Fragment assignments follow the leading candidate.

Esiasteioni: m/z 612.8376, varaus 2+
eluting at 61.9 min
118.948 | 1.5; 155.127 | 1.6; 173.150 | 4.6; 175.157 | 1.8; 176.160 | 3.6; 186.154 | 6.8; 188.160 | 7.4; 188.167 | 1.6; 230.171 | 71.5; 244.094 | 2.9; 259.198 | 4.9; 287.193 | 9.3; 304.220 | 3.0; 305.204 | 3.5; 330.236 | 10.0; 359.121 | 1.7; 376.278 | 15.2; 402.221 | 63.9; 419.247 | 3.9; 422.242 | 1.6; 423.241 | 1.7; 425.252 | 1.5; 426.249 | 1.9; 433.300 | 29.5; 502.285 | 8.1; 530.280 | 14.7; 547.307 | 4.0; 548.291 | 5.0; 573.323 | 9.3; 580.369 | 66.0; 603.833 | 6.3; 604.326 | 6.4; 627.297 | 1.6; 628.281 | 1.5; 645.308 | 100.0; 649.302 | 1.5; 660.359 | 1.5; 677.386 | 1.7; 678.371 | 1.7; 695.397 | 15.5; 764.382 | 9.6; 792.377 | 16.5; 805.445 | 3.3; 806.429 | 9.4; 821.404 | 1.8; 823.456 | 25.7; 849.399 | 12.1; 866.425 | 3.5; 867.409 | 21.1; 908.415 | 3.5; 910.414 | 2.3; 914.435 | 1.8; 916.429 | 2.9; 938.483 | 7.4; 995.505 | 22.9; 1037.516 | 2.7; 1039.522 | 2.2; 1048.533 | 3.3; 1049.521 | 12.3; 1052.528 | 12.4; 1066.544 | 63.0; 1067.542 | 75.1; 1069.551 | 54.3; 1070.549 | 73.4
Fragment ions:
230.171 → intact tag
244.094 → internal-DQ
259.198 → a1
287.193 → b1
359.121 → internal-DQN[Deamidated]
376.278 → y1
402.221 → b2
433.300 → y2
502.285 → a3
530.280 → b3
580.369 → y3
603.833 → p-H2O^2+
604.326 → p-NH3^2+
627.297 → b4-H2O
628.281 → b4-NH3
645.308 → b4
677.386 → y4-H2O
678.371 → y4-NH3
695.397 → y4
764.382 → a5
792.377 → b5
806.429 → y5-NH3
821.404 → a6
823.456 → y5
849.399 → b6
938.483 → y6
Top candidate: [TMT6plex]-GDQN[Deamidated]FGK[TMT6plex]
P(correct): 99%
Calculated monoisotopic mass: 1223.6552 Da
Mass error: +4.4 ppm
Intensity explained: 54%
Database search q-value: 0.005
Protein's organism: Desulfitobacterium hafniense
Precursor neutral mass: 1223.661 Da
Order not fixed by the main ion series: none

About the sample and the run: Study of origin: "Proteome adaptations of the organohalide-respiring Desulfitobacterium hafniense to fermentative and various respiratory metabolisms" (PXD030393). Source organism: Desulfitobacterium hafniense DCB-2. Sample details: strain: DCB-2; material: cells; extract: OFF-Gel peptide fraction; fraction: 01. Proteins were subjected to digestion with trypsin. Fragmentation: HCD; instrument: Orbitrap Fusion Lumos.